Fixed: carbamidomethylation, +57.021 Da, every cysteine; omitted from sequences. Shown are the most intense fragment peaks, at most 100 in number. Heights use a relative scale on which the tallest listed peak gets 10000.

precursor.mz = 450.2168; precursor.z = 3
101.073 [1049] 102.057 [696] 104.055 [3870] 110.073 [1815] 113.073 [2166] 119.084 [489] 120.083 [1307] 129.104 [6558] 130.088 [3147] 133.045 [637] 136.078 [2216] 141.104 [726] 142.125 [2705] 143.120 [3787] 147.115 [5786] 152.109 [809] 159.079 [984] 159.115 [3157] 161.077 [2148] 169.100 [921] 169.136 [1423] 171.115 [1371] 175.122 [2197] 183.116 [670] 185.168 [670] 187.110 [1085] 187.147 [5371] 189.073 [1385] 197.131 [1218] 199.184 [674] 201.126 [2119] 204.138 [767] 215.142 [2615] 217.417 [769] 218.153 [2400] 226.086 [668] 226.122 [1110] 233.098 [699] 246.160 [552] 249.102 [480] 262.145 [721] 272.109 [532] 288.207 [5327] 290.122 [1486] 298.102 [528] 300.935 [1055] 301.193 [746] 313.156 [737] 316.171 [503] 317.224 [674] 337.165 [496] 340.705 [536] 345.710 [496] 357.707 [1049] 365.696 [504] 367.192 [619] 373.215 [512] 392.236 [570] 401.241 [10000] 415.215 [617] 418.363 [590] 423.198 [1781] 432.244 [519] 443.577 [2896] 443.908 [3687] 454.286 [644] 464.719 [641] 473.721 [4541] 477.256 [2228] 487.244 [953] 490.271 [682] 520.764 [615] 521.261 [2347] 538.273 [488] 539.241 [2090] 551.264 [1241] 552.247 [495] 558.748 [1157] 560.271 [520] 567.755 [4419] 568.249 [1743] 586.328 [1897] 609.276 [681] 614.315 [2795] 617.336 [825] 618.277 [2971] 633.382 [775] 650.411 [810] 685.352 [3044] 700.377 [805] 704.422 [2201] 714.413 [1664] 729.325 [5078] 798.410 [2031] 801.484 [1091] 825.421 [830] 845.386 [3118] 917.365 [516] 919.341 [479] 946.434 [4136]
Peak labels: 147.115 y1 +K, 218.153 y2 +A, 317.224 y3 +V, 159.115 y3^2, 477.256 y4 +C, 614.315 y5 +H, 685.352 y6 +A, 845.386 y7 +C, 423.198 y7^2, 946.434 y8 +T, 473.721 y8^2, 539.241 y9^2 +M, 567.755 y10^2 +G, 618.277 y11^2 +T, 215.142 b2 +IT, 129.104 y1-H2O, 130.088 y1-NH3, 201.126 y2-NH3, 464.719 y8-H2O^2, 558.748 y10-H2O^2, 609.276 y11-H2O^2, 197.131 b2-H2O, 187.147 a2, 272.109 internal-TGM-H2O, 290.122 internal-TGM, 104.055 immonium M, 110.073 immonium H, 133.045 immonium C(cam)
Leading candidate: ITGMTCAHCVAK (prob. 99%)
Calculated monoisotopic mass: 1347.6097 Da | Backbone bonds with an ion: 11 of 11 | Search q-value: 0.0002 | Protein: Copper chaperone CopZ (copZ, A0AAW9JUF5) | Precursor neutral mass: 1347.629 Da | Order not fixed by the main ion series: none

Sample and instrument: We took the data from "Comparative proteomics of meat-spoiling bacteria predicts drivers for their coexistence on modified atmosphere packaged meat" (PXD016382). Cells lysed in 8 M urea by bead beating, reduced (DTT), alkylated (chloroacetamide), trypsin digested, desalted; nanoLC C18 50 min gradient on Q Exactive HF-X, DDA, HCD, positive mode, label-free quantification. Conditions of this sample: material: bacterial cells; medium: meat simulation medium; time: exponential growth phase. Cleaved with trypsin. How were the spectra acquired? On Q Exactive HF-X, using HCD.